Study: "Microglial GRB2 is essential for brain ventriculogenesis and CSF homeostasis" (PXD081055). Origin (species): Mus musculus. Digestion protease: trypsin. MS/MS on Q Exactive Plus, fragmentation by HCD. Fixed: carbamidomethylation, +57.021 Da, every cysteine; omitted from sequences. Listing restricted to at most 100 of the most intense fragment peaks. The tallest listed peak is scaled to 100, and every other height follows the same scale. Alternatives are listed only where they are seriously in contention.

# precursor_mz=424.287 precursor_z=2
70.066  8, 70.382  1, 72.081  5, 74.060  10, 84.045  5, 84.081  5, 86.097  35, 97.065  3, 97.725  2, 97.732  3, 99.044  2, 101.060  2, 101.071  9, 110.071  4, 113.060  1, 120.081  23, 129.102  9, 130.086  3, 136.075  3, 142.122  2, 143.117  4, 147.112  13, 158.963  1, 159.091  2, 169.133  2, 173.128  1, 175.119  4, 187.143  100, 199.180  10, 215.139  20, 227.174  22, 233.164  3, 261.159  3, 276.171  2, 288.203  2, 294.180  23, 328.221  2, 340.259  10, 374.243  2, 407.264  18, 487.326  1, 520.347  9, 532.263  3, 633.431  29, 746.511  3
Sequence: TLLILFK 98%
Modifications: none | Molecular formula: C43H74N8O9 | Matched intensity: 84% | Cleavages seen: 6 of 6 | Observed mass: 846.559 Da | Order not shown by the fragments: none
Marked peaks:
- y1 +K, 147.112
- y2 +F, 294.180
- y3 +L, 407.264
- y4 +I, 520.347
- y5 +L, 633.431
- y6 +L, 746.511
- b2 +TL, 215.139
- b3 +L, 328.221
- y1-H2O, 129.102
- y1-NH3, 130.086
- y2-H2O, 276.171
- a1, 74.060
- a2, 187.143
- int. LL-CO, 199.180
- int. LL, 227.174
- int. LF-CO, 233.164
- int. LF, 261.159
- int. LLI, 340.259
- int. ILF, 374.243
- int. LILF, 487.326
- imm K-NH3, 84.081
- imm L/I, 86.097
- imm F, 120.081